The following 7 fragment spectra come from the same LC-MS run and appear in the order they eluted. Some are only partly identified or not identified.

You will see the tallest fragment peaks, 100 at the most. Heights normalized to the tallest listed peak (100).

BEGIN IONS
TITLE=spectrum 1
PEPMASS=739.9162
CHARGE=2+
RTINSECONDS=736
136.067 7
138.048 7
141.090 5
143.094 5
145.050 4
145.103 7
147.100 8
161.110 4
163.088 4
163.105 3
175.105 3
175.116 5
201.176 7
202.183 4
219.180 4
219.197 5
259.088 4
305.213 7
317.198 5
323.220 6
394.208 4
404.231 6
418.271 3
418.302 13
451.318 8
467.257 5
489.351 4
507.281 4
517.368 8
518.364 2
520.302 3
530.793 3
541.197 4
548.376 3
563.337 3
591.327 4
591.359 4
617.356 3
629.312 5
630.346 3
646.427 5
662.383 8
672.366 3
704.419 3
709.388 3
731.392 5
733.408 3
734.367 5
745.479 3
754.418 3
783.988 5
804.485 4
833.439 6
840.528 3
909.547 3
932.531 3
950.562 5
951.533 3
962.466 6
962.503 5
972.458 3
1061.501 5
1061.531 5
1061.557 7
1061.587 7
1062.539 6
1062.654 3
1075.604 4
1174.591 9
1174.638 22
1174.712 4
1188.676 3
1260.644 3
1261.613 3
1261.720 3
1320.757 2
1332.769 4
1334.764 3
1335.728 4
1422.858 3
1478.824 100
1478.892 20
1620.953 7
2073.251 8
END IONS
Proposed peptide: (+304.21)-LVEVNSETQR
Probability correct: 55%
Fragment annotation:
y1	175.116
whole tag	305.213
y3	404.231
b1	418.302
b2	517.368
precursor-NH3++	731.392
b4	745.479
y8	962.466
y9	1061.531
b7	1075.604
precursor	1478.824

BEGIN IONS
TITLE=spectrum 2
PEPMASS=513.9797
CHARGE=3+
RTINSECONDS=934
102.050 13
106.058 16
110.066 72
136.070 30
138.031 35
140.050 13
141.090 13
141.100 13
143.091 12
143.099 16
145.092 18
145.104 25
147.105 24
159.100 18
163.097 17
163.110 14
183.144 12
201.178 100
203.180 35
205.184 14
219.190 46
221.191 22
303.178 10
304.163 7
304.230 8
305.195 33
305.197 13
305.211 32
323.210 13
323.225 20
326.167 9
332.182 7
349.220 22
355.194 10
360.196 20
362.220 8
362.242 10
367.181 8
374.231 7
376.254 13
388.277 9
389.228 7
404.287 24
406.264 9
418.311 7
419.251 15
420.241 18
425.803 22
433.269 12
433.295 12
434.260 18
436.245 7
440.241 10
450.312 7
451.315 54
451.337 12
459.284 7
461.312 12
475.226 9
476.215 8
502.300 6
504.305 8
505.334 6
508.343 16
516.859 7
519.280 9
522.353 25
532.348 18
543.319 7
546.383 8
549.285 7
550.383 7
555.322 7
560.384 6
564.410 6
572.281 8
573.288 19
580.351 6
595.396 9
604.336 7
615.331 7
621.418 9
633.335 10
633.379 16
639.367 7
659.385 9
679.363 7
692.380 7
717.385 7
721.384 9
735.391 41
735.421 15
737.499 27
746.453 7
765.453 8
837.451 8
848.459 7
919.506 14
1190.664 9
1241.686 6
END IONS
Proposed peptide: (+304.21)-VESDLAVAK(+304.21)
Probability correct: 85%
Formula: C54[13C]14H118N16[15N]2O21
Precursor mass error: +2.8 ppm
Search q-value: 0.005
Fragment annotation:
whole tag	305.211
b1	404.287
y1	451.315
y7++	504.305
a2	505.334
y2	522.353
y3	621.418
b4-H2O	717.385
b4	735.391
b5	848.459
b6	919.506

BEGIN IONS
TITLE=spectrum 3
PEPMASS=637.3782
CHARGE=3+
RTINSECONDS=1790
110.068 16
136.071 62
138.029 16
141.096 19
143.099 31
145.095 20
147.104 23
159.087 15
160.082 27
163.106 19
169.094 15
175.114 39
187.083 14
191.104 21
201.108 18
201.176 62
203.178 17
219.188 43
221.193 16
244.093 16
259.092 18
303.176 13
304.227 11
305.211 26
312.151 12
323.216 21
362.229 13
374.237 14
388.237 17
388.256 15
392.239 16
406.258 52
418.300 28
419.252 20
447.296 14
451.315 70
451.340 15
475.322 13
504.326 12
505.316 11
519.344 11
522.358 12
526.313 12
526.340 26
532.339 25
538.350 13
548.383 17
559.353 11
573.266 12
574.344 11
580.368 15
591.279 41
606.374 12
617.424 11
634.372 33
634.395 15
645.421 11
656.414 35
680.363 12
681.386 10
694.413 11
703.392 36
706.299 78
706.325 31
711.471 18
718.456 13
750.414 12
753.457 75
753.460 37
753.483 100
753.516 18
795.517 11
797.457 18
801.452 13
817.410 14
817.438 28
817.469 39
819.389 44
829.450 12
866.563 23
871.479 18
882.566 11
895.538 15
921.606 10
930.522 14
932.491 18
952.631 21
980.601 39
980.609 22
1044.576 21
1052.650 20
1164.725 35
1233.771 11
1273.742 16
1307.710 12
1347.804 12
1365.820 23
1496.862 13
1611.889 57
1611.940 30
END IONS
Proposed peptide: (+304.21)-TPAENINLPPALLSR
Probability correct: 90%
Formula: C78[13C]7H144N23[15N]O25
Precursor mass error: +9.8 ppm
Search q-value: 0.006
Fragment annotation:
whole tag	305.211
b1	406.258
a2	475.322
y5	559.353
b3	574.344
y6	656.414
b4	703.392
y7	753.460
b5	817.438
y8	866.563
b6	930.522
y9	980.601
b7	1044.576

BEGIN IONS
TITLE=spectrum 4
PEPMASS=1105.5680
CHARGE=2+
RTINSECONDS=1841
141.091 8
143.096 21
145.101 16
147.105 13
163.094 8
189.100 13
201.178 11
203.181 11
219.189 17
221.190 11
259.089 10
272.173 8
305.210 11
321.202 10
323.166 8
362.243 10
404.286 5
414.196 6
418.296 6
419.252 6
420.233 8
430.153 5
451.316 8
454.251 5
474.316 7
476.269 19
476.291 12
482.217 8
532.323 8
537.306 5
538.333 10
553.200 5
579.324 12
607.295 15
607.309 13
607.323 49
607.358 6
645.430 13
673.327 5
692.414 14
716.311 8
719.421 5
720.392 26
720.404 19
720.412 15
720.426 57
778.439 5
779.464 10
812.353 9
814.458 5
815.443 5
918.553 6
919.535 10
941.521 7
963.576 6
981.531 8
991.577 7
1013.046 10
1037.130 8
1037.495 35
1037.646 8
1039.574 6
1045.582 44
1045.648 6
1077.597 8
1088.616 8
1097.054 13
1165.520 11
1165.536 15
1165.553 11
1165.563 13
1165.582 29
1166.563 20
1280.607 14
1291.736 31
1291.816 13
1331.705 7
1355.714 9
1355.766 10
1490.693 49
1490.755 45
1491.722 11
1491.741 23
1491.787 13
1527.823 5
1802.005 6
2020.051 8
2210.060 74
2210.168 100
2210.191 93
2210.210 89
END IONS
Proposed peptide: (+304.21)-GGGMIPLDQPQGC(+57.02)LC(+57.02)FR
Probability correct: 75%
Fragment annotation:
whole tag	305.210
b2	419.252
b3	476.269
y3	482.217
a4	579.324
b4	607.323
b5	720.404
y6	812.353
b8	1045.582
y9	1165.520
y12	1490.693

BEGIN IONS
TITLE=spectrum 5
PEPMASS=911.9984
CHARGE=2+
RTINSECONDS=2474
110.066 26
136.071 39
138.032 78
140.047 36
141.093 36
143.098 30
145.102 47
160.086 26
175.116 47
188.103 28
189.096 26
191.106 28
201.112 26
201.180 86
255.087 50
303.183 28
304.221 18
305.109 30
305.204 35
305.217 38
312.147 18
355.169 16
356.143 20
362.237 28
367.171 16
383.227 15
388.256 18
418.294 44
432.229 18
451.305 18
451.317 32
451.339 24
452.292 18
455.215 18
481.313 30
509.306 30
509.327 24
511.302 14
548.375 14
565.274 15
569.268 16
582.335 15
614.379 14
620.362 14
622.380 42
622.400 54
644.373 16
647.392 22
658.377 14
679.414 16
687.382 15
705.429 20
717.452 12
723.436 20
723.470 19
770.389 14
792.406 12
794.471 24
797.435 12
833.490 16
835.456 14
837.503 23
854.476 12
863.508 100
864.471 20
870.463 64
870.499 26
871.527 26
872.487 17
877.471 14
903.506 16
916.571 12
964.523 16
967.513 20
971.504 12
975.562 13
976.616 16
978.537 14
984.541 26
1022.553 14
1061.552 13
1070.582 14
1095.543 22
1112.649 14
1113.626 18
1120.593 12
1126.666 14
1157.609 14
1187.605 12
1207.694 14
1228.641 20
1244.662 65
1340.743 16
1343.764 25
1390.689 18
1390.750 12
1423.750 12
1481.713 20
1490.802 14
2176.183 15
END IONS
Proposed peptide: unassigned

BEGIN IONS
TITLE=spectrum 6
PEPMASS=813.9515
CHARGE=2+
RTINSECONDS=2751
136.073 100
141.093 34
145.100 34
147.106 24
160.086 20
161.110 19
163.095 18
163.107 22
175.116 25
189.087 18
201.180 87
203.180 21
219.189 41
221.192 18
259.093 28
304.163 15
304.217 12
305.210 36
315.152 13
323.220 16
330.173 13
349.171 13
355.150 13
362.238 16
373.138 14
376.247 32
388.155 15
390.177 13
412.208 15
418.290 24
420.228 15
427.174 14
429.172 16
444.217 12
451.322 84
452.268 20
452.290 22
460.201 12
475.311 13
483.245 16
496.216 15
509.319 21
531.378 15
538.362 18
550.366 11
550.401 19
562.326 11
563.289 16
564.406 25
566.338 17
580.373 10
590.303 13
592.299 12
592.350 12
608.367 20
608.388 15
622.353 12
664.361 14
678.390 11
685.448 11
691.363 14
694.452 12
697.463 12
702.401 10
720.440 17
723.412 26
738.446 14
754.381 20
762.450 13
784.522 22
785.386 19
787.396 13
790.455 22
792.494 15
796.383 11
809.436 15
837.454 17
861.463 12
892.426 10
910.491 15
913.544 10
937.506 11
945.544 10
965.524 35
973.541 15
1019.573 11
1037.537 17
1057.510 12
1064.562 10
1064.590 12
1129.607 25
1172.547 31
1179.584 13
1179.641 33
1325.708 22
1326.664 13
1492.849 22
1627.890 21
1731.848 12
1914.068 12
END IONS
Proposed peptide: no reliable match

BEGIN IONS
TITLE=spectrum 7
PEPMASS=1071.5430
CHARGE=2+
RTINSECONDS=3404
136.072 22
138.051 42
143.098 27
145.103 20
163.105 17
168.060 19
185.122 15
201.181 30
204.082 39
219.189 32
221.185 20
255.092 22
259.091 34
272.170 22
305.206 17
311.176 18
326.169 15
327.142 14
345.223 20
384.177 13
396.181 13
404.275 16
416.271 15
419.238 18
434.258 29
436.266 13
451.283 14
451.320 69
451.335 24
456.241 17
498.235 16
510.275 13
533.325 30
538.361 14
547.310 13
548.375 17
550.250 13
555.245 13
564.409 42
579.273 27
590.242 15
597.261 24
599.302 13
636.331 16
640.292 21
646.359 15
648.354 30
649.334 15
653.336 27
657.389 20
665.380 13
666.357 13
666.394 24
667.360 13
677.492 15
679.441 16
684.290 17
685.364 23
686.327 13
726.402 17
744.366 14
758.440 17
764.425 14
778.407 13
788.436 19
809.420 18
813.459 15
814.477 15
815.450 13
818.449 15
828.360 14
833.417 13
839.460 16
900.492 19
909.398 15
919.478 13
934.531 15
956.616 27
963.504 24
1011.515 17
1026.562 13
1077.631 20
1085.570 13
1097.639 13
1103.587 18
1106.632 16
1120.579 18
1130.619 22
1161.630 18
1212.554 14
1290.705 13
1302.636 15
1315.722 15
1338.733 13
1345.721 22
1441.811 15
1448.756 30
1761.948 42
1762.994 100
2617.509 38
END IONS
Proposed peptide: unknown

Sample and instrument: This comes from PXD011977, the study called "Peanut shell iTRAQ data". The sample material stems from Arachis hypogaea. Recorded for this sample: run type: fraction series; material: shell; extract: high-pH reversed-phase peptide fraction; itraq channels: mixed treatment conditions. Digested with trypsin. Acquisition instrument: TripleTOF 5600.